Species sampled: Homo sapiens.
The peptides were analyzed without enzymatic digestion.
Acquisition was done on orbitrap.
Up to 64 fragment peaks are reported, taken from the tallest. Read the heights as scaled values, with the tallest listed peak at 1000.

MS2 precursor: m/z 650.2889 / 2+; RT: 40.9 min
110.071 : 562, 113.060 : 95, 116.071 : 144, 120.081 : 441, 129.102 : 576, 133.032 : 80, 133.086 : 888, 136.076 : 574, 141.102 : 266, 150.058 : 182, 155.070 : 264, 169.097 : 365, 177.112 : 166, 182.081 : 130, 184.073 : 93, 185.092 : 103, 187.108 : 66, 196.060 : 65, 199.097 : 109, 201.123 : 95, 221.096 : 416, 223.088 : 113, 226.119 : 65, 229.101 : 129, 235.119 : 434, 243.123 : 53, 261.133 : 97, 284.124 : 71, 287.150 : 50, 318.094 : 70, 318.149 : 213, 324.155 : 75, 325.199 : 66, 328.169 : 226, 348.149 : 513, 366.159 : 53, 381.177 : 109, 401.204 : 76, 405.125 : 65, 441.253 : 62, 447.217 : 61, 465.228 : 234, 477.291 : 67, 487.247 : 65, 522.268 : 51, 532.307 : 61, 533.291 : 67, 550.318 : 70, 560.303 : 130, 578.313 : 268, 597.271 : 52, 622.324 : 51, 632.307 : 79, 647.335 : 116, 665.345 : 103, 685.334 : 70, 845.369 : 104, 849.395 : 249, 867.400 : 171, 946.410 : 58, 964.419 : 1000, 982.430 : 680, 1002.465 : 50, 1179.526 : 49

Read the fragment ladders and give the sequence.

At charge 2+, a precursor m/z of 650.2889 gives a neutral mass of 1298.563 Da.

y ions, from the C-terminus, starting at water plus a proton (19.018):
y1 150.058: +131.040 = M
y2 221.096: +71.038 = A
y3 318.149: +97.053 = P
Spacing between the final y ion and MH+: 981.42 = an unread stretch

With a proton (1.007) as the starting point, the b ladder from the N-terminus reads:
b2 235.119: +234.112 = a gap that fits A + Y, or F + S, or H + P (order open)
b3 366.159: +131.040 = M
b4 465.228: +99.069 = V
b5 578.313: +113.085 = L/I
b6 665.345: +87.032 = S
b8 867.400: +202.055 = a gap that fits D + S (order open)
b9 982.430: +115.030 = D
From the final b ion to the whole peptide (MH+ minus water): 299.13 = an unread stretch

From these steps alone: [234.112 Da]MVLS[202.055 Da]DPAM. Mass does not tell L from I, so L stands for either.

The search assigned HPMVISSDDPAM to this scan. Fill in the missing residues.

- HP: calculated 234.112, observed 234.112
- SD: calculated 202.059, observed 202.055
Its calculated mass is 1298.564 Da, and the precursor gives 1298.563.

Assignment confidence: confident
Interpreted peaks: y1 = 150.058, y2 = 221.096, y3 = 318.149, b2 = 235.119, b3 = 366.159, b4 = 465.228, b5 = 578.313, b6 = 665.345, b8 = 867.400, b9 = 982.430, b3-18 = 348.149, b4-18 = 447.217, b5-18 = 560.303, b6-18 = 647.335, b8-18 = 849.395, b9-18 = 964.419, a5 = 550.318, internal PA-28 = 141.102, internal PA = 169.097, internal IS = 201.123, internal PM = 229.101, internal DPA = 284.124, internal SDD = 318.094, internal PMV = 328.169, internal SSDD = 405.125, internal PMVI = 441.253, immonium H = 110.071